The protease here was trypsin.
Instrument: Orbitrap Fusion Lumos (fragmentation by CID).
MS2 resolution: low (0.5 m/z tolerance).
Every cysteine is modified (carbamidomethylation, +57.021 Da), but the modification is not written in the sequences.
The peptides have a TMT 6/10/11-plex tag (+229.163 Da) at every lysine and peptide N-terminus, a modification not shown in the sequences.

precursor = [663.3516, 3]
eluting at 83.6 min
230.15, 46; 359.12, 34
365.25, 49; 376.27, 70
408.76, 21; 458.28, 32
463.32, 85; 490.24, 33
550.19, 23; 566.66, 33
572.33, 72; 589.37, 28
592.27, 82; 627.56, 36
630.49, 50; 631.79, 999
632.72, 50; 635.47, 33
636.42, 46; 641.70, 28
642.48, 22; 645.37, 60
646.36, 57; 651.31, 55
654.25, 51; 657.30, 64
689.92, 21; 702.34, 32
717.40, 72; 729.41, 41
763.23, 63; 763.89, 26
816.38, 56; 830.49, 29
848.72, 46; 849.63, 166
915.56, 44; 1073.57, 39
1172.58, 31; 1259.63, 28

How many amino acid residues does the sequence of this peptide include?
15 residues.

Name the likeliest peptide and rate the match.
1. SQSGLQGADVSHESK: 99%

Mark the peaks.
463.32 y(2); 592.27 y(3); 572.33 b(4)-NH3; 376.27 y(1); 816.38 y(5); 630.49 b(11)++; 365.25 y(4)++; 915.56 y(6); 729.41 y(4); 1073.57 b(9); 458.28 y(6)++; 702.34 b(5); 1172.58 b(10); 830.49 b(6); 589.37 b(4); 1259.63 b(11); 689.92 b(12)-H2O++; 408.76 y(5)++

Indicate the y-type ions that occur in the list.
y1, y2, y3, y4, y5 and y6.